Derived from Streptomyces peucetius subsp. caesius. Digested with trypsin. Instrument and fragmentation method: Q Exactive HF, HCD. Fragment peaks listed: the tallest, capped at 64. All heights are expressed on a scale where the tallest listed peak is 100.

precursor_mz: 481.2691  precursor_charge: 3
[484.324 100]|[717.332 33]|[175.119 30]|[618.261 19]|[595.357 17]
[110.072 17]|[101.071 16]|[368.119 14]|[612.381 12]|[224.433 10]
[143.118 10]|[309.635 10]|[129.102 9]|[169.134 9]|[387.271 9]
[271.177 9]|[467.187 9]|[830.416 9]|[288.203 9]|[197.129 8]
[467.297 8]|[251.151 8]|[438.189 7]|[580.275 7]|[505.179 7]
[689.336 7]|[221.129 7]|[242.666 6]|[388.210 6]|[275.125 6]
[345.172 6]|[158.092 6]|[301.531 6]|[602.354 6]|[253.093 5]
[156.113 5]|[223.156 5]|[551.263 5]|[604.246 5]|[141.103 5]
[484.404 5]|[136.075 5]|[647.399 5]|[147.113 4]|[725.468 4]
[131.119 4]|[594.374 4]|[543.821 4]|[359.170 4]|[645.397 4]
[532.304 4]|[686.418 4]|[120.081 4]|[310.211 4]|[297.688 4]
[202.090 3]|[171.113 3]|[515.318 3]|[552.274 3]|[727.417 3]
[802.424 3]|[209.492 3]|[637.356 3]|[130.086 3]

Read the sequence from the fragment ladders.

The precursor at m/z 481.2691 with charge 3+ has a neutral mass of 1440.785 Da.

y series read C-terminus first; origin at water plus a proton (19.018):
y1 175.119: +156.101 = R
y2 288.203: +113.084 = L/I
y3 387.271: +99.068 = V
y4 484.324: +97.053 = P
y5 612.381: +128.057 = Q
y6 725.468: +113.087 = L/I
From the last y ion up to MH+: 716.32 = unidentified residues

b ladder (N-terminus first), start = proton (1.007):
b2 251.151: +250.144 = maybe H + L/I; order not shown
b3 388.210: +137.059 = H
b5 618.261: +230.051 = tentatively D + D
b6 717.332: +99.071 = V
b7 830.416: +113.084 = L/I

Partial sequence: <250.144>H<230.051>VLQPVLR. Each L may be isoleucine.

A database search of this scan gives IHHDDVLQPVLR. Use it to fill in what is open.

IH weighs 250.143, for the gap of 250.144.
DD weighs 230.054, for the gap of 230.051.
Its calculated mass is 1440.784 Da, and the precursor gives 1440.785.

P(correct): 99%
Peak assignments: 101.071 -> imm. Q, 110.072 -> imm. H, 158.092 -> y(1)-17, 169.134 -> internal-PV-28, 175.119 -> y(1), 197.129 -> internal-PV, 223.156 -> a(2), 242.666 -> y(4)(2+), 251.151 -> b(2), 253.093 -> internal-HD, 271.177 -> y(2)-17, 275.125 -> internal-HH, 288.203 -> y(2), 309.635 -> b(5)(2+), 310.211 -> internal-PVL, 359.170 -> b(6)(2+), 368.119 -> internal-HDD, 387.271 -> y(3), 388.210 -> b(3), 467.187 -> internal-HDDV, 467.297 -> y(4)-17, 484.324 -> y(4), 505.179 -> internal-HHDD, 595.357 -> y(5)-17, 612.381 -> y(5), 618.261 -> b(5), 689.336 -> a(6), 717.332 -> b(6), 725.468 -> y(6), 802.424 -> a(7), 830.416 -> b(7)